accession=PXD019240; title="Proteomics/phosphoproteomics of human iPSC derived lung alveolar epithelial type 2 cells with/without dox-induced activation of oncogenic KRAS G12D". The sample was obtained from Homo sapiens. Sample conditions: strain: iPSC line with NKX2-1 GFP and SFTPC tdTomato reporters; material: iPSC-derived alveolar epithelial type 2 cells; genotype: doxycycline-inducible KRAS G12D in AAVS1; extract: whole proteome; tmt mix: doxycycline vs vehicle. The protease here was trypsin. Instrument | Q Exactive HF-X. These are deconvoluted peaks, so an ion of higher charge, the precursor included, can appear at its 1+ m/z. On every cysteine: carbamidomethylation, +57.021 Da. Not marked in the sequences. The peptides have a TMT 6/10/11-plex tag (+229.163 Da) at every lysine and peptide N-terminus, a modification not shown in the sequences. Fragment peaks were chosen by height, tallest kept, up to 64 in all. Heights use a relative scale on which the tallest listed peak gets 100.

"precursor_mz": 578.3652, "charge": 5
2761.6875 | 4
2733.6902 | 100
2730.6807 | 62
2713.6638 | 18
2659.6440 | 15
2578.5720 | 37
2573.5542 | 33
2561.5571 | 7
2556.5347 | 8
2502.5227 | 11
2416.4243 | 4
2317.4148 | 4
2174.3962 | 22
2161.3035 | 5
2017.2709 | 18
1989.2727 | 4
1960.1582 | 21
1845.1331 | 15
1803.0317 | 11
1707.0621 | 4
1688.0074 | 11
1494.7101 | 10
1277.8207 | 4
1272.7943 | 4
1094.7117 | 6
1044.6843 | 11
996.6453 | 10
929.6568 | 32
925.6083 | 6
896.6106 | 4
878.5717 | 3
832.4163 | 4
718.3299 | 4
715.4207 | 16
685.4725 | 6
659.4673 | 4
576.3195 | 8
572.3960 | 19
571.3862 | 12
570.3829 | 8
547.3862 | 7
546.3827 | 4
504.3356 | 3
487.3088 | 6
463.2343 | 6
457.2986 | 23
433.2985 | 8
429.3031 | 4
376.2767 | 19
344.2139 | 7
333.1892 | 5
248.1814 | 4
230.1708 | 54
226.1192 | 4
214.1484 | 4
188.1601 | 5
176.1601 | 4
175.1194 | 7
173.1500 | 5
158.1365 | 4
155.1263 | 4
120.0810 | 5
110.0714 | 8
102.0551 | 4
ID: SGLLDKWKIDDKPVK
Probability correct: 0.90
Modified residues: only the fixed ones
Theoretical neutral mass: 2886.7921 Da
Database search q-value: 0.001
Source protein: Signal peptidase complex subunit 2 (SPCS2, Q15005)
Location: 33-47
Organism: Homo sapiens
Order taken from the database: S1-L3, L4-D5, K6-K8, I9-D10, P13-V14
Interpreted peaks:
| m/z | ion |
|---|---|
| 230.1708 | whole tag |
| 376.2767 | y(1) |
| 487.3088 | b(3) |
| 572.3960 | y(3) |
| 715.4207 | b(5) |
| 929.6568 | y(4) |
| 1044.6843 | y(5) |
| 1272.7943 | y(7) |